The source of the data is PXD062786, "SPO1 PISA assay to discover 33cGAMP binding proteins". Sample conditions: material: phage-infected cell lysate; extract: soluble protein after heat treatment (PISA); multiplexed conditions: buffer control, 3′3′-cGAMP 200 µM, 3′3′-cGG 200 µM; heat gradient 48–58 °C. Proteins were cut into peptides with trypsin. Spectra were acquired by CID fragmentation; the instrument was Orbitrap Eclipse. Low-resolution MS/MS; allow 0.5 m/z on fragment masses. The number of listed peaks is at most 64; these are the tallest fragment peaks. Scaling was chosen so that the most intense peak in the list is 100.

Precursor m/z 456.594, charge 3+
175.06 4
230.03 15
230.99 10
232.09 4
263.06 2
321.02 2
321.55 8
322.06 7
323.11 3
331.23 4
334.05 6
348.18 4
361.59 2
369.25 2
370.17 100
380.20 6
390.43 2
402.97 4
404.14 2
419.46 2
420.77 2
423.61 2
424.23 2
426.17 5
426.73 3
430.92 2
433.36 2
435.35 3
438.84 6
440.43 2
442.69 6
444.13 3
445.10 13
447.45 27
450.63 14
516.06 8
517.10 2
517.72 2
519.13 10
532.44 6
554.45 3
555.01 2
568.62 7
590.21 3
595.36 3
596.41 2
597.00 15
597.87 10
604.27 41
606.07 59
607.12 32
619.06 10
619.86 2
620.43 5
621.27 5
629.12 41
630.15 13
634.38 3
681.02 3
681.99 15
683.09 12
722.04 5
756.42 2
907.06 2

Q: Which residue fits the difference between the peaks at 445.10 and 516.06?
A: Between the peaks lies a gap of 70.96, matching alanine (A), for which the residue mass is 71.04.

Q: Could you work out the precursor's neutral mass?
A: That works out to 1366.760 Da: (m/z − 1.00728) × 3.

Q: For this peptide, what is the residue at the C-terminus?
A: Residue: arginine (R).

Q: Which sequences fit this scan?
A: [TMTpro]-RYDLANVGR, probability 99%

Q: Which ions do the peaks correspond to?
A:
175.06  y1 +R
445.10  y4 +NVG
516.06  y5 +A
629.12  y6 +L
370.17  b3 2+ +[TMTpro]-RYD
426.73  b4 2+ +L
519.13  b6 2+ +AN
568.62  b7 2+ +V
597.00  b8 2+ +G
606.07  b2-H2O
450.63  precursor-H2O 3+
517.10  y5 isotope
630.15  y6 isotope